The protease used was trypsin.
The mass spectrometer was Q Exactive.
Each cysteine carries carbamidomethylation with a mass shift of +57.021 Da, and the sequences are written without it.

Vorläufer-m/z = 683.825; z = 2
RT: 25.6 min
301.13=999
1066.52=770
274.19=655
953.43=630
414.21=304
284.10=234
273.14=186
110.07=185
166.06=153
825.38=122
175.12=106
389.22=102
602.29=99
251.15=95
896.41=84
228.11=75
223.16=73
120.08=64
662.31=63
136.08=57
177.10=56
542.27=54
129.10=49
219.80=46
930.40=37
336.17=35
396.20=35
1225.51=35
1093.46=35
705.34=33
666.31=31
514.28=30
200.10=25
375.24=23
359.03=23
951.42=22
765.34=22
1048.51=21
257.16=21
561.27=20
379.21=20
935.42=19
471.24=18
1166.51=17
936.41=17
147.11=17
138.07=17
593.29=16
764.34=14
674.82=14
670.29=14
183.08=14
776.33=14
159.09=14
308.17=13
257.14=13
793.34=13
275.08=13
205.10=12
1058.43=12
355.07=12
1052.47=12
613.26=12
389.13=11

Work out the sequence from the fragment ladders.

The precursor's neutral mass is 1365.635 Da, given m/z 683.825 and charge 2+.

The y-ion series, read from the C-terminus, with a start of 19.018 (water plus a proton):
y1 175.12: +156.10 = R
y2 274.19: +99.07 = V
y3 389.22: +115.03 = D
y5 561.27: +172.05 = possibly D + G
y6 662.31: +101.04 = T
y7 825.38: +163.07 = Y
y8 896.41: +71.03 = A
y9 953.43: +57.02 = G
y10 1066.52: +113.09 = L/I
Delta mass, final y ion to intact peptide (MH+): 300.12 = possibly H + Y, or N + W

We read the b series from the N-terminus, starting from a proton (1.007):
b2 301.13: +300.12 = possibly H + Y, or N + W
b3 414.21: +113.08 = L/I
b4 471.24: +57.03 = G
b5 542.27: +71.03 = A
b6 705.34: +163.07 = Y
b(n) 1093.46: +388.12 = a gap that this step does not resolve
Delta mass, final b ion to full peptide (MH+ minus water): 255.17 = possibly R + V

Result: {300.12}LGAYT{172.05}DVR, incomplete where a mass is shown. L is written for L/I.

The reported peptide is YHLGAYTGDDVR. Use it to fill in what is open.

- YH: calculated 300.122, observed 300.12
- GD: calculated 172.048, observed 172.05
Its calculated mass is 1365.631 Da, and the precursor gives 1365.635.

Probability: 99%
Ions assigned:
110.07: imm. H
136.08: imm. Y
175.12: y1
223.16: int(HL-CO)
251.15: int(HL)
257.16: y2-NH3
273.14: a2
274.19: y2
301.13: b2
308.17: int(HLG)
379.21: int(HLGA)
389.13: int(TGDD)
389.22: y3
396.20: b3-H2O
414.21: b3
471.24: b4
514.28: a5
542.27: b5
561.27: y5
593.29: y11-H2O++
602.29: y11++
662.31: y6
674.82: precursor-H2O++
705.34: b6
825.38: y7
896.41: y8
935.42: y9-H2O
936.41: y9-NH3
953.43: y9
1048.51: y10-H2O
1066.52: y10
1093.46: b10